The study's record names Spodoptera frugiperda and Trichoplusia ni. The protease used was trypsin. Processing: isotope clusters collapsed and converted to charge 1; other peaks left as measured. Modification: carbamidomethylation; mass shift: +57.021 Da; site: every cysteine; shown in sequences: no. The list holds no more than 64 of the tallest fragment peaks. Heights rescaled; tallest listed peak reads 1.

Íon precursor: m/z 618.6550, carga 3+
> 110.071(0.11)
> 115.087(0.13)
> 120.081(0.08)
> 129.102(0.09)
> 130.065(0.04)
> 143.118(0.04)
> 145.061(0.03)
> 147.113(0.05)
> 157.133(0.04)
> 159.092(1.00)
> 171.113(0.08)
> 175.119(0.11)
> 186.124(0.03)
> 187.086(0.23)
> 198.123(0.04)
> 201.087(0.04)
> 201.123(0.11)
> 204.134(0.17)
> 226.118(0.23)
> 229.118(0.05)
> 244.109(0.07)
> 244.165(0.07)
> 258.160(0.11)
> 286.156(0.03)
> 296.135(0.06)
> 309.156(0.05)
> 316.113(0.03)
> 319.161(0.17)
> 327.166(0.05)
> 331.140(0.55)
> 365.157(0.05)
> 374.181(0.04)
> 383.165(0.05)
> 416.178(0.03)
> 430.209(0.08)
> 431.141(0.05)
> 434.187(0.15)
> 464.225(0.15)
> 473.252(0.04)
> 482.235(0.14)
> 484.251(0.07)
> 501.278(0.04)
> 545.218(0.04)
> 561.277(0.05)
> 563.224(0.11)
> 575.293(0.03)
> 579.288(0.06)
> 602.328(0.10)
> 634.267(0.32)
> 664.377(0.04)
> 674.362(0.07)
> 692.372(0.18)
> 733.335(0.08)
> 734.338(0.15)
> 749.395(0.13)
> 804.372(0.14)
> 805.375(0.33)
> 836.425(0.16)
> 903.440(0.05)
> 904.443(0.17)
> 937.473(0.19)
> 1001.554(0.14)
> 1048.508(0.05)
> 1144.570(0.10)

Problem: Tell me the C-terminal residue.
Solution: That is arginine (R).

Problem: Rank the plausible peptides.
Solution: TGHSVPLPQTSFTPQTR [99%]

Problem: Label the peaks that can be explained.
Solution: 175.119: y1, 501.278: y4, 602.328: y5, 749.395: y6, 836.425: y7, 937.473: y8, 296.135: b3, 383.165: b4, 482.235: b5, 579.288: b6, 692.372: b7, 484.251: y4-NH3, 1048.508: y9-NH3, 1144.570: y10-H2O, 365.157: b4-H2O, 464.225: b5-H2O, 561.277: b6-H2O, 674.362: b7-H2O, 664.377: a7, 309.156: int. PQT-H2O, 327.166: int. PQT, 110.071: imm H, 120.081: imm F

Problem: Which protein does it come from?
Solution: DnaJ homolog subfamily C member 21 (LOC118276065, A0A9R0DED8, Spodoptera frugiperda), residues 591 to 607; it is shared, with other genes numbering 1.